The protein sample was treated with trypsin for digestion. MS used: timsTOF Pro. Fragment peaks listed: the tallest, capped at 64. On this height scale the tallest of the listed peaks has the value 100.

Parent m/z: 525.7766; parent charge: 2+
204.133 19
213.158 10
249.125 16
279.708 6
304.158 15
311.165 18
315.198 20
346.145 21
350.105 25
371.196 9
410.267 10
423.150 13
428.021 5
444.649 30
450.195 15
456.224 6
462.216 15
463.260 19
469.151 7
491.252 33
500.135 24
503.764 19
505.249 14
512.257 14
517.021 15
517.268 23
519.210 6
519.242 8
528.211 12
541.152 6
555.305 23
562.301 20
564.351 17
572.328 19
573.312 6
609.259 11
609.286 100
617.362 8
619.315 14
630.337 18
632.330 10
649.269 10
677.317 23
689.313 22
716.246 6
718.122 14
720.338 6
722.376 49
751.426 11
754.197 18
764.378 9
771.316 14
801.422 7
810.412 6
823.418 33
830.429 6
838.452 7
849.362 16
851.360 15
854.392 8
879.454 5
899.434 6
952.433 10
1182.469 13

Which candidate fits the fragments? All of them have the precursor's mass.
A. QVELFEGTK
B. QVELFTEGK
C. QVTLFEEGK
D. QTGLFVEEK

(C)
In terms of matched b and y ions, the counts are 1 for A, 2 for B, 5 for C and 0 for D.

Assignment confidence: 0.99
Labelled peaks:
204.133 → y2 +GK
462.216 → y4 +EE
609.286 → y5 +F
722.376 → y6 +L
823.418 → y7 +T
517.268 → parent-NH3 2+
491.252 → int TLFE
519.242 → int LFEE